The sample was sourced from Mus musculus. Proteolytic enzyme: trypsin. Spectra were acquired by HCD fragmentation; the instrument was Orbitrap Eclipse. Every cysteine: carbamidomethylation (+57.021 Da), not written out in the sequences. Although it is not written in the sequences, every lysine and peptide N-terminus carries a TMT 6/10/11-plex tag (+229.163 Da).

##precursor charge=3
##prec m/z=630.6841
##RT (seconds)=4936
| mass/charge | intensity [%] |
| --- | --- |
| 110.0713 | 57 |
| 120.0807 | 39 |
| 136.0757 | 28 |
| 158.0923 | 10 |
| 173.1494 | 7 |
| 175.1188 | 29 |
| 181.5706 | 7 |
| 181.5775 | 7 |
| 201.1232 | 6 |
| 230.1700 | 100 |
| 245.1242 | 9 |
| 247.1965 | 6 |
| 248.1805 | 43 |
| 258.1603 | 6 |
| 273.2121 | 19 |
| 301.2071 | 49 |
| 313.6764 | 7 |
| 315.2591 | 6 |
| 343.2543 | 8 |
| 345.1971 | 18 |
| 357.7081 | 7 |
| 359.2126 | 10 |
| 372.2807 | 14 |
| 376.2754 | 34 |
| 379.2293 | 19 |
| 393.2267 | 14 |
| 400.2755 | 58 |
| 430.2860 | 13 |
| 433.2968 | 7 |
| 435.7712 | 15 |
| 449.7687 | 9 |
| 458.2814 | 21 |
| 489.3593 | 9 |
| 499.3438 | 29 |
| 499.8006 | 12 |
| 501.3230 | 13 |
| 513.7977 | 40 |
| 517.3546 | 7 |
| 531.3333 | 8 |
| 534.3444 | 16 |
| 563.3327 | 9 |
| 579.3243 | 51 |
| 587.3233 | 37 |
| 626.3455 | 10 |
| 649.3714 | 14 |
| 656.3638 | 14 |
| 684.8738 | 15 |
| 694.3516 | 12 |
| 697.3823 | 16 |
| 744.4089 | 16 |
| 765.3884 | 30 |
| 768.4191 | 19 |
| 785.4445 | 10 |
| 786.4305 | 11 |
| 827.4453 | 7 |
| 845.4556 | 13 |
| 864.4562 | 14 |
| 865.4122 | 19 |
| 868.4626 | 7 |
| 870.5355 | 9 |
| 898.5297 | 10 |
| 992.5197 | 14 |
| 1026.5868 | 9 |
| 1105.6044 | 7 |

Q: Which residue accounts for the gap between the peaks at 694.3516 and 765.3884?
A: Observed difference: 71.0368. Matching residue: alanine (A). Residue mass: 71.0371.

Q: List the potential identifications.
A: ERQAALQVADGFISR
Confidence: 99%

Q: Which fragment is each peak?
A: immonium F at 120.0807, y(1)-NH3 at 158.0923, y(1) at 175.1188, tag ion at 230.1700, y(2)-NH3 at 245.1242, b(2)²⁺ at 258.1603, b(3)-NH3²⁺ at 313.6764, b(4)²⁺ at 357.7081, b(1) at 359.2126, b(5)²⁺ at 393.2267, b(6)²⁺ at 449.7687, b(7)²⁺ at 513.7977, b(8)²⁺ at 563.3327, y(5) at 579.3243, b(3)-NH3 at 626.3455, b(10)²⁺ at 656.3638, b(11)²⁺ at 684.8738, y(6) at 694.3516, b(4)-NH3 at 697.3823, y(7) at 765.3884, b(5)-NH3 at 768.4191, b(5) at 785.4445, y(8) at 864.4562, a(6) at 870.5355, b(6) at 898.5297, y(9) at 992.5197, b(7) at 1026.5868, y(10) at 1105.6044

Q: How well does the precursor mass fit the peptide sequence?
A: Compared with the calculated m/z (630.6847), the error amounts to -0.9 ppm.

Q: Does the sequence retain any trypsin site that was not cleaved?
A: 1, located after R2.

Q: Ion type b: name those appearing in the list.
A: b1, b2, b4, b5, b6, b7, b8, b10 and b11.

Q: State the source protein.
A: Macrophage-capping protein (Capg, P24452), residues 309 to 323.